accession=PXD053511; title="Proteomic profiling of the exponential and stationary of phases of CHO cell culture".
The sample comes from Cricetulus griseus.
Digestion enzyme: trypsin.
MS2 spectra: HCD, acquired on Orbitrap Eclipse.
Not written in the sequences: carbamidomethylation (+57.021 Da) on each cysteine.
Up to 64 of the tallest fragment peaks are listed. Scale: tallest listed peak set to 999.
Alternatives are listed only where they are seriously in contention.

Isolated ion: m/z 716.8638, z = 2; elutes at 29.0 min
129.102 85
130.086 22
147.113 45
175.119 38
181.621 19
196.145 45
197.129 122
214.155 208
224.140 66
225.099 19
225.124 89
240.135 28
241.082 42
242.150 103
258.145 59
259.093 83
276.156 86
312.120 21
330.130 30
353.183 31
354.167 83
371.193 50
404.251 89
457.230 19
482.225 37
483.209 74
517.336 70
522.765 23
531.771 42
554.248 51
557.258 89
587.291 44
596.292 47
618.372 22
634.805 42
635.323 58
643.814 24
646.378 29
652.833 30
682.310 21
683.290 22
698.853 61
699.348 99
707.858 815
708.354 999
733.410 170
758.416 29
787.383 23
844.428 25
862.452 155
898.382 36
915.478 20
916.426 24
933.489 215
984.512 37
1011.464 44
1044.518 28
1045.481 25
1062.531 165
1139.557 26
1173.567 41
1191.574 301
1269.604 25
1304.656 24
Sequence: QLEEAESELKEK (almost certain)
Elemental formula: C60H101N15O25
Calculated mass: 1431.7093 Da
Precursor error: +2.6 ppm
Measured neutral mass: 1431.713 Da
Order not fixed by the main ion series: none
Explained peaks: 708.354 = parent-NH3++, 707.858 = parent-H2O++, 1191.574 = y10, 933.489 = y8, 214.155 = a2, 733.410 = y6, 1062.531 = y9, 862.452 = y7, 242.150 = b2, 225.124 = b2-NH3, 404.251 = y3, 276.156 = y2, 129.102 = y1-H2O, 354.167 = b3-NH3, 259.093 = EE internal, 483.209 = b4-NH3, 517.336 = y4, 224.140 = b2-H2O, 258.145 = y2-H2O, 554.248 = b5-NH3, 371.193 = b3, 596.292 = y10++, 147.113 = y1, 1011.464 = b9-H2O, 587.291 = y10-H2O++, 531.771 = y9++, 241.082 = EE-H2O internal, 634.805 = b11-H2O++, 1173.567 = y10-H2O, 482.225 = b4-H2O, 898.382 = b8-H2O, 353.183 = b3-H2O, 652.833 = y11++, 330.130 = EEA internal, 646.378 = y5, 1044.518 = y9-H2O, 1139.557 = b10-H2O, 1304.656 = y11, 643.814 = b11++, 522.765 = y9-H2O++, 130.086 = y1-NH3, 683.290 = b6-NH3, 312.120 = EEA-H2O internal, 682.310 = b6-H2O, 915.478 = y8-H2O